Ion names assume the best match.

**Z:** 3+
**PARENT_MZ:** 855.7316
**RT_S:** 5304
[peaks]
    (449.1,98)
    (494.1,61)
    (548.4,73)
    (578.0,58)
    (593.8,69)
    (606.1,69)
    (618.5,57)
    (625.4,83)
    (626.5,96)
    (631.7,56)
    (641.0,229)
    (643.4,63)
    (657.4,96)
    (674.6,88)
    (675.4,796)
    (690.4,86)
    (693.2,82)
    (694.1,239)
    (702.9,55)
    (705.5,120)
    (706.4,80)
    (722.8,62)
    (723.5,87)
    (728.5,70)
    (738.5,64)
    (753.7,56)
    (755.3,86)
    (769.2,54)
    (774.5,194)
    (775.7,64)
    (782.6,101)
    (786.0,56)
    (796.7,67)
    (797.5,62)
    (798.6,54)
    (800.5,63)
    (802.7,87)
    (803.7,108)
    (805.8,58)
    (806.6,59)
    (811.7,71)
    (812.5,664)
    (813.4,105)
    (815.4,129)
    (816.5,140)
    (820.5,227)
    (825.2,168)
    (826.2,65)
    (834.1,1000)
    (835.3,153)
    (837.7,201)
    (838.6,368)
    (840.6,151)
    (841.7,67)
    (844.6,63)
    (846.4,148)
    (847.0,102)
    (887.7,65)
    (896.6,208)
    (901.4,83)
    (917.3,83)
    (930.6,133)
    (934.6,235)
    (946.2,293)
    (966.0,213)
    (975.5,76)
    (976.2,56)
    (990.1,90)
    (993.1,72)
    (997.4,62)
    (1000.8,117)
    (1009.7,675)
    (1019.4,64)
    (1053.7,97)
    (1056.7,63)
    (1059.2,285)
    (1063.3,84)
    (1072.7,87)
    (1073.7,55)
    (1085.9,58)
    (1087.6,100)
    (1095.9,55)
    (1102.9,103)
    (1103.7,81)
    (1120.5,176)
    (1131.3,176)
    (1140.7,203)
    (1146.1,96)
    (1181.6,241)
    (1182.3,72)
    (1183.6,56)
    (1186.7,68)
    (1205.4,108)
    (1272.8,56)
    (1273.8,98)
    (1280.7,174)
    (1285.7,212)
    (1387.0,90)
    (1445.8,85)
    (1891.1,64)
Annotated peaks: [(675.4, "y6"), (774.5, "y7"), (934.6, "y8"), (1120.5, "y10"), (1280.7, "y11"), (641.0, "y11(2+)"), (690.4, "y12(2+)"), (815.4, "y14(2+)"), (930.6, "y16(2+)"), (966.0, "y17(2+)"), (1009.7, "y18(2+)"), (1059.2, "y19(2+)"), (1140.7, "y20(2+)"), (1205.4, "y21(2+)"), (449.1, "b4"), (548.4, "b5"), (1186.7, "b11"), (593.8, "b11(2+)"), (1285.7, "b12"), (643.4, "b12(2+)"), (1445.8, "b13"), (723.5, "b13(2+)"), (816.5, "b15(2+)"), (896.6, "b16(2+)"), (1891.1, "b17"), (946.2, "b17(2+)"), (1131.3, "b20(2+)"), (1181.6, "b21(2+)"), (657.4, "y6-H2O"), (806.6, "y14-H2O(2+)"), (775.7, "y7 13C")]
Candidate: VGEYVSAETHIVC[Carbamidomethyl]GEC[Carbamidomethyl]VPC[Carbamidomethyl]LTGK
Assignment confidence: very high, 99%
Modified residues: carbamidomethylation on C13, carbamidomethylation on C16 and carbamidomethylation on C19 | Chemical formula: C108H173N29O37S3 | Explained intensity: 42% | Bond coverage: 15 of 22 | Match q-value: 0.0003 | Source protein: L-threonine 3-dehydrogenase (tdh, O31776) | Organism: Bacillus subtilis | Measured neutral mass: 2564.173 Da | Order not fixed by the main ion series: V1-G2, E8-T9, H10-I11, G14-E15, P18-L20, G22-K23

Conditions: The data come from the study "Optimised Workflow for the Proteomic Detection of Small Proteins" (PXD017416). The sample analysed here came from Bacillus subtilis subsp. subtilis str. 168. The sample: strain: 168 trp+; material: cells; extract: Lys-C digest; method: LTQ Orbitrap Elite, CID. Fragment ions were generated by CID. Low-resolution MS/MS; allow 0.5 m/z on fragment masses.